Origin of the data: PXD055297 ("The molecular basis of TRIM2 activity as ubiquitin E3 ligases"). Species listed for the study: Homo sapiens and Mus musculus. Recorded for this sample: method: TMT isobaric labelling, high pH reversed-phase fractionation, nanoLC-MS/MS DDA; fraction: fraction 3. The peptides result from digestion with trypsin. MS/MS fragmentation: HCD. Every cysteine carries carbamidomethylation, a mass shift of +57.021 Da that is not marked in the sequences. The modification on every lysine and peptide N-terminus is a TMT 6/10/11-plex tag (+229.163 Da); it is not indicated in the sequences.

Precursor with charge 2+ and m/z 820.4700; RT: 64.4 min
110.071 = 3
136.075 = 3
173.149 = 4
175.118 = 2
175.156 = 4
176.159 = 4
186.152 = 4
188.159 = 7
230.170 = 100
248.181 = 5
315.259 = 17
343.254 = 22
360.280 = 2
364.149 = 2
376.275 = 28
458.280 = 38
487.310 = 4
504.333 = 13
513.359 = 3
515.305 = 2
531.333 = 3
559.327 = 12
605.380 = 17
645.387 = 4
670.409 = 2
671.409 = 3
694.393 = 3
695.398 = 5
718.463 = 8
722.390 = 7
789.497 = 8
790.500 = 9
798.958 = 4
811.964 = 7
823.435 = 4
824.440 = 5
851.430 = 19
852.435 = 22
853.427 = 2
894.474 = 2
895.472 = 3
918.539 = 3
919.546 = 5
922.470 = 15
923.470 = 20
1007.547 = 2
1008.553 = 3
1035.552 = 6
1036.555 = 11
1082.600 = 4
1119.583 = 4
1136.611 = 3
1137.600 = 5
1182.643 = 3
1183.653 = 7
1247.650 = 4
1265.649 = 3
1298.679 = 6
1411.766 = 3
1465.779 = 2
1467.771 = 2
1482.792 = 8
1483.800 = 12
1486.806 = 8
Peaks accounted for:
376.28: y1 +K
504.33: y2 +Q
605.38: y3 +T
718.46: y4 +L
789.50: y5 +A
918.54: y6 +E
1182.64: y8 +TY
343.25: b1 +L
458.28: b2 +D
559.33: b3 +T
722.39: b4 +Y
851.43: b5 +E
922.47: b6 +A
1035.55: b7 +L
487.31: y2-NH3
315.26: a1
531.33: a3
694.39: a4
823.44: a5
894.47: a6
364.15: YEA internal
136.08: immonium Y
230.17: tag ion
Match: LDTYEALTQK
Confidence: 99%
Chemical formula: C68[13C]8H124N14[15N]2O23; Precursor error: +1.2 ppm; Bonds covered: 9 of 9; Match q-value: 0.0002; Protein match: Transferrin receptor protein 1 (Tfrc, Q62351); Location: 573-582; Organism: Mus musculus